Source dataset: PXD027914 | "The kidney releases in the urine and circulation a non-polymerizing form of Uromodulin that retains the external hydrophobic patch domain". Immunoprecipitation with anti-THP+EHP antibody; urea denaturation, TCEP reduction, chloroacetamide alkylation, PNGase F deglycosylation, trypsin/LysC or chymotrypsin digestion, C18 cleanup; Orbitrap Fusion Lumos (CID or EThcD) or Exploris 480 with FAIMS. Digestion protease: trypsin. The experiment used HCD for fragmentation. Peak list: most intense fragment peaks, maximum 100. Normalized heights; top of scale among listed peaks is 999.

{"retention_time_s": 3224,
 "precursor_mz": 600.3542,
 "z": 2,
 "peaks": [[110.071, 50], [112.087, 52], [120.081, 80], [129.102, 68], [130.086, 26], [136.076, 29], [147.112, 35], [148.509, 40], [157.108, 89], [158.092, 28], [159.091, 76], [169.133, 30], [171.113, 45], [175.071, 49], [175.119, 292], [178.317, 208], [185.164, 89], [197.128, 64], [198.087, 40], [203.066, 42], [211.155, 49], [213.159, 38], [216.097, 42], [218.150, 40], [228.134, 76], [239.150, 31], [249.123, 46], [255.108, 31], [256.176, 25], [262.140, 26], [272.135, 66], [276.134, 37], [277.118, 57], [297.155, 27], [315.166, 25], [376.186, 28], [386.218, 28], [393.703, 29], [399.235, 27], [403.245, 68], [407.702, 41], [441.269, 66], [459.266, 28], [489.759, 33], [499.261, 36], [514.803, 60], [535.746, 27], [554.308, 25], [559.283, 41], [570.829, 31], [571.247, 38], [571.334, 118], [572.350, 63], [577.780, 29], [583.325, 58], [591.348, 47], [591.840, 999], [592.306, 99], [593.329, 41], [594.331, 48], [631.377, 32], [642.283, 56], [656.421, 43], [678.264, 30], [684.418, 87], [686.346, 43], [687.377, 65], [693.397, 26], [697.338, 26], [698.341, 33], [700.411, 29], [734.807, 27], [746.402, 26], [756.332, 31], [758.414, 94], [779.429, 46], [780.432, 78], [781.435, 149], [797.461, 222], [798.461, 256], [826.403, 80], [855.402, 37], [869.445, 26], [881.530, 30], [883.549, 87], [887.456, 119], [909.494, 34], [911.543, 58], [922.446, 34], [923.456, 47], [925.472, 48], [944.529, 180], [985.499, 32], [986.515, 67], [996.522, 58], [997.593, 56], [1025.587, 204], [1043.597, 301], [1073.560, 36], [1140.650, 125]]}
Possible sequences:
* RVFPAININR (0.99)
Modifications: none
Elemental formula: C54H90N18O13
Error: +0.3 ppm
Explained intensity: 53%
Precursor neutral mass: 1198.694 Da
Matched peaks: 175.119 y1, 700.411 y6, 797.461 y7, 399.235 y7++, 944.529 y8, 1043.597 y9, 256.176 b2, 403.245 b3, 571.334 b5, 684.418 b6, 798.461 b7, 911.543 b8, 1025.587 b9, 157.108 y1-H2O, 158.092 y1-NH3, 272.135 y2-NH3, 499.261 y4-NH3, 780.432 y7-NH3, 239.150 b2-NH3, 386.218 b3-NH3, 554.308 b5-NH3, 781.435 b7-NH3, 656.421 a6, 883.549 a8, 997.593 a9, 591.348 parent-H2O++, 591.840 parent-NH3++, 228.134 int IN, 112.087 immonium R-NH3, 120.081 immonium F